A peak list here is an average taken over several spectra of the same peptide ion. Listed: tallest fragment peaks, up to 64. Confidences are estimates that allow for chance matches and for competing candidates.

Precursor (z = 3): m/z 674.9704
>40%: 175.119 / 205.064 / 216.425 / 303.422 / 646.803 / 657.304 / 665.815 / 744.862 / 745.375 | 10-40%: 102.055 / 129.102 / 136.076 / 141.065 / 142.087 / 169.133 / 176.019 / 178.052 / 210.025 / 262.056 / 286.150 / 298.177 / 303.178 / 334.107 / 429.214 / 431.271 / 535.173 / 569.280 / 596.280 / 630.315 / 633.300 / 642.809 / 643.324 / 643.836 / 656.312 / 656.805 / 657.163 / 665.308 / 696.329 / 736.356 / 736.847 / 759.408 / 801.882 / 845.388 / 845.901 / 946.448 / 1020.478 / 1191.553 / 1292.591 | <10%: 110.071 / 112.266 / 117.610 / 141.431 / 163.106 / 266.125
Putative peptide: M[Oxidation]GESNPVTGNTC[Carbamidomethyl]DNVKQR
Match confidence: secure
Other contenders: -
Modified residues: oxidation on M1 and carbamidomethylation on C12 | Calculated mass: 2021.8895 Da | Intensity explained: 49% | Stretches of unproven order: M1-G2, G9-N10, T11-C12, D13-V15
Marked peaks: 175.119 y1, 303.178 y2, 431.271 y3, 759.408 y6, 1020.478 y8, 1191.553 y10, 596.280 y10^2, 1292.591 y11, 646.803 y11^2, 696.329 y12^2, 744.862 y13^2, 801.882 y14^2, 845.388 y15^2, 205.064 b2, 334.107 b3, 535.173 b5, 286.150 y2-NH3, 736.356 y13-NH3^2, 141.065 b2-CH4SO, 298.177 internal PVT, 102.055 immonium E, 736.847 y13-NH3^2 iso1, 745.375 y13^2 iso1, 845.901 y15^2 iso1

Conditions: Species of origin: Escherichia coli. These are HCD spectra.